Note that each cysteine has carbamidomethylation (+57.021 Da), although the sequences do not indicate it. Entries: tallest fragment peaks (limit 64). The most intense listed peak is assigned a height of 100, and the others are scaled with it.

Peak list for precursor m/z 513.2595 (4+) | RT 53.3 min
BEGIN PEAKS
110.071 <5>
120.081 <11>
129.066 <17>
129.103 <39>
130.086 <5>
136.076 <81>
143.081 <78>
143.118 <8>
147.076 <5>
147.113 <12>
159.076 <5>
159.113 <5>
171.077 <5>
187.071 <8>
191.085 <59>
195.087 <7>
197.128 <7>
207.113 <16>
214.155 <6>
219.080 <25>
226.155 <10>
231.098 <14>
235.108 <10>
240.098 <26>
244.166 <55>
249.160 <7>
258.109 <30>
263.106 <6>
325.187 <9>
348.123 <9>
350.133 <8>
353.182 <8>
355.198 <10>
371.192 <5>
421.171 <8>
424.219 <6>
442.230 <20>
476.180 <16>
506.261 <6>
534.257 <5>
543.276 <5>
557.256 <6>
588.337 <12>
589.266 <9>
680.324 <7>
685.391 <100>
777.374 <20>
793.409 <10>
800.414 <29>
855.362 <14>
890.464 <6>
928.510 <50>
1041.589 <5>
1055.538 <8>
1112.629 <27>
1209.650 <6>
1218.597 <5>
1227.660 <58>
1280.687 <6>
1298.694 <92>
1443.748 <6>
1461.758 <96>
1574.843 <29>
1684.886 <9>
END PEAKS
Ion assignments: y1 +K = 147.113; y2 +P = 244.166; y5 +SKE = 588.337; y6 +P = 685.391; y7 +D = 800.414; y8 +K = 928.510; y9 +I = 1041.589; y10 +A = 1112.629; y11 +D = 1227.660; y12 +A = 1298.694; y13 +Y = 1461.758; y14 +I = 1574.843; b2 +SM = 219.080; b3 +E = 348.123; b4 +Q = 476.180; b5 +I = 589.266; y1-H2O = 129.103; y1-NH3 = 130.086; y2-H2O = 226.155; y3-H2O = 355.198; y11-H2O = 1209.650; y12-H2O = 1280.687; y13-H2O = 1443.748; y15-H2O = 1684.886; a2 = 191.085; internal AD-CO = 159.076; internal AD = 187.071; internal YA-CO = 207.113; internal YA = 235.108; internal EQ-H2O = 240.098; internal EQ = 258.109; internal YAD = 350.133; internal EQI-H2O = 353.182; internal EQI = 371.192; internal YADA = 421.171; internal PSKE = 442.230; internal EQIY = 534.257; immonium Y = 136.076
Candidates, best first:
1. SMEQIYADAIKDPSKEPK, 0.99
Mods: none; Theoretical neutral mass: 2049.0089 Da; Bonds covered: 14 of 17; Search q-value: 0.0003; Order not shown by the fragments: S1-M2, S14-E16

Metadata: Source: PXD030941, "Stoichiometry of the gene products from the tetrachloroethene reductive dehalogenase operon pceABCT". For digestion, trypsin was used. Instrument: Orbitrap Exploris 480.